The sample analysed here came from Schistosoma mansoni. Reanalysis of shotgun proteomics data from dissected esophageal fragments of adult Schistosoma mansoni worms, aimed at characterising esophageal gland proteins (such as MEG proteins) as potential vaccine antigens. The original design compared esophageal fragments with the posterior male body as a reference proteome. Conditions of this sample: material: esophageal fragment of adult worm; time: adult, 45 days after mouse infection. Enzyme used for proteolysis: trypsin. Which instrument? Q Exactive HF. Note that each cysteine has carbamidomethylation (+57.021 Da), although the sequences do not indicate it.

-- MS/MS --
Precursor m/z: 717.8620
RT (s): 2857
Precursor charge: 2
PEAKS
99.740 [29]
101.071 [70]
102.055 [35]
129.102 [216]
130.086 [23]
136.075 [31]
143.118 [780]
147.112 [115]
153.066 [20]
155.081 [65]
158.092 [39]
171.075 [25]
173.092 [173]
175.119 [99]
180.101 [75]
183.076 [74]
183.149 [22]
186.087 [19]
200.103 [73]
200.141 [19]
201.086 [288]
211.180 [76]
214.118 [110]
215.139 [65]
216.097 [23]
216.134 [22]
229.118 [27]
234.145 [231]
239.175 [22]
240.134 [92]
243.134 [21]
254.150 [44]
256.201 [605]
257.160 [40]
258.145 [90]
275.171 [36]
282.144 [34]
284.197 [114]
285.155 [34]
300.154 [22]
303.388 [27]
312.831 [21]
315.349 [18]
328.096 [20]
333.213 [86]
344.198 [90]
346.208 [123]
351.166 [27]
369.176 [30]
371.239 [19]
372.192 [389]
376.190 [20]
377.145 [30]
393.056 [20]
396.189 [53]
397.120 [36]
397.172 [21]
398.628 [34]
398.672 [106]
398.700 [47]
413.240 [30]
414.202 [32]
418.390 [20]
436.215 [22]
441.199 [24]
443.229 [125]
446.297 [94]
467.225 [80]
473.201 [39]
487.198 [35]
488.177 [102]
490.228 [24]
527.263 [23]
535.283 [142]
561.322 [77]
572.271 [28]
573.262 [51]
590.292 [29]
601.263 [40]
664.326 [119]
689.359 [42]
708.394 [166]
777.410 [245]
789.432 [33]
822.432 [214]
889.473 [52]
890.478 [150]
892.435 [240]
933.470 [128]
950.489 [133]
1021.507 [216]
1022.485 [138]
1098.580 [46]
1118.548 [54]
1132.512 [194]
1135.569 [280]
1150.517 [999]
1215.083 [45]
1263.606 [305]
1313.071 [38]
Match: EAVNAQNFDLVSK
Confidence: 99%
Chemical formula: C62H99N17O22 | Theoretical neutral mass: 1433.7151 Da | Matched intensity: 28% | Source protein: Cytochrome-c oxidase (G4VST4) | Protein positions: 51-63 | Organism: Schistosoma mansoni | Measured neutral mass: 1433.709 Da
Ions assigned: imm Q at 101.071, a1 at 102.055, y1-H2O at 129.102, y1-NH3 at 130.086, y1 at 147.112, a2 at 173.092, b2-H2O at 183.076, b2 at 201.086, y2-H2O at 216.134, y2 at 234.145, b3-H2O at 282.144, internal AVN at 285.155, b3 at 300.154, y3 at 333.213, internal NFD at 377.145, b4-H2O at 396.189, b4-NH3 at 397.172, b4 at 414.202, y4 at 446.297, b5-H2O at 467.225, internal NFDL at 490.228, y5 at 561.322, y6 at 708.394, y7 at 822.432, y8-NH3 at 933.470, y8 at 950.489, y10-NH3 at 1118.548, y10 at 1135.569